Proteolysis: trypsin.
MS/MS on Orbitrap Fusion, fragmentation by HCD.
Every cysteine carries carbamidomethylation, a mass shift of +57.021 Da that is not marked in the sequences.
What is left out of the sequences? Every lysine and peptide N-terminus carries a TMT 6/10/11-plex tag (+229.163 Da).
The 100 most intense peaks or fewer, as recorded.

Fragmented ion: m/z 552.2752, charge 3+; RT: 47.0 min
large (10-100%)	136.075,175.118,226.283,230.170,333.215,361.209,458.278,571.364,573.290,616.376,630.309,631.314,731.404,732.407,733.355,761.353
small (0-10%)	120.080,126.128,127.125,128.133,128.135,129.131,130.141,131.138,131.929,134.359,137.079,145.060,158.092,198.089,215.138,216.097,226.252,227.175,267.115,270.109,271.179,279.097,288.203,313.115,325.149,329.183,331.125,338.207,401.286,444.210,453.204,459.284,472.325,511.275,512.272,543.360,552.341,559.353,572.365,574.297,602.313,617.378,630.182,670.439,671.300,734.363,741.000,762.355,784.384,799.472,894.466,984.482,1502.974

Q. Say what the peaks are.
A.
mz,ion
126.13,reporter ion
127.13,reporter ion
128.13,reporter ion
128.14,reporter ion
129.13,reporter ion
130.14,reporter ion
131.14,reporter ion
136.08,imm. Y
137.08,imm. Y isotope
145.06,internal-GS
158.09,y1-NH3
175.12,y1
216.10,internal-GSA
227.18,internal-LI
230.17,tag ion
270.11,internal-PN[+0.9840]G
271.18,y2-NH3
279.10,internal-YD
288.20,y2
329.18,internal-GSAL
331.13,internal-DGSA
333.22,a1
361.21,b1
401.29,y3
472.33,y4
559.35,y5
573.29,b3
574.30,b3 isotope
602.31,a4
616.38,y6
617.38,y6 isotope
630.31,b4
631.31,b4 isotope
731.40,y7
732.41,y7 isotope
733.36,a5
734.36,a5 isotope
761.35,b5
762.36,b5 isotope
894.47,y8

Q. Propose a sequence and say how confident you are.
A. MPN[+0.9840]GMYDGSALIR (prob. 98%)

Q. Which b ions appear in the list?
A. b1, b3, b4 and b5.

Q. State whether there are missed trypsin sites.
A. No missed cleavages.